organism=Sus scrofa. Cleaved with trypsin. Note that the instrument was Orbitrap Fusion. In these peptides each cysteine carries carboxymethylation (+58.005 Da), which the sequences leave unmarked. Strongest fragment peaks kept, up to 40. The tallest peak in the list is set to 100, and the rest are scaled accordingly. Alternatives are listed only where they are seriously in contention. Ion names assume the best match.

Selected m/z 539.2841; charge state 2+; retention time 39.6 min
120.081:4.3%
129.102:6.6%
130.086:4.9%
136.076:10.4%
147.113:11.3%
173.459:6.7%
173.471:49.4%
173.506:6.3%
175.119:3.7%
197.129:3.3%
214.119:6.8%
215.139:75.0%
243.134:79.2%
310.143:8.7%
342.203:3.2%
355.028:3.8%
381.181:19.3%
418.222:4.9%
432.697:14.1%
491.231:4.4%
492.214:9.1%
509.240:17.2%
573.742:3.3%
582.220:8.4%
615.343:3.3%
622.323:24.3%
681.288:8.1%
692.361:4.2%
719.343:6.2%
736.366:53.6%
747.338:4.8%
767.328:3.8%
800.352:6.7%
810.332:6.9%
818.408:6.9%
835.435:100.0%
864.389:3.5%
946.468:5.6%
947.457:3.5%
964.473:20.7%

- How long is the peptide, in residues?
  9 residues.

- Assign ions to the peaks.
  y1 +K = 147.113; y2 +M(+31.99) = 310.143; y3 +A = 381.181; y4 +Q = 509.240; y5 +L = 622.323; y6 +N = 736.366; y7 +V = 835.435; y7 2+ = 418.222; y8 +E = 964.473; b2 +LE = 243.134; b3 +V = 342.203; y1-H2O = 129.102; y1-NH3 = 130.086; y4-H2O = 491.231; y4-NH3 = 492.214; y6-NH3 = 719.343; y7-NH3 = 818.408; y8-H2O = 946.468; y8-NH3 = 947.457; a2 = 215.139; internal VN = 214.119

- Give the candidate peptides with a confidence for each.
  LEVNLQAM(+31.99)K, probability 90%

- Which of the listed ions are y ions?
  y1, y2, y3, y4, y5, y6, y7 and y8.

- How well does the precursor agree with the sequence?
  The deviation from the calculated m/z of 539.2841 is 0.0 ppm.

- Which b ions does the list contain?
  b2 and b3.

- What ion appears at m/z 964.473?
  It is y8 at m/z 964.473: the last 8 residues (EVNLQAMK), charge 1+.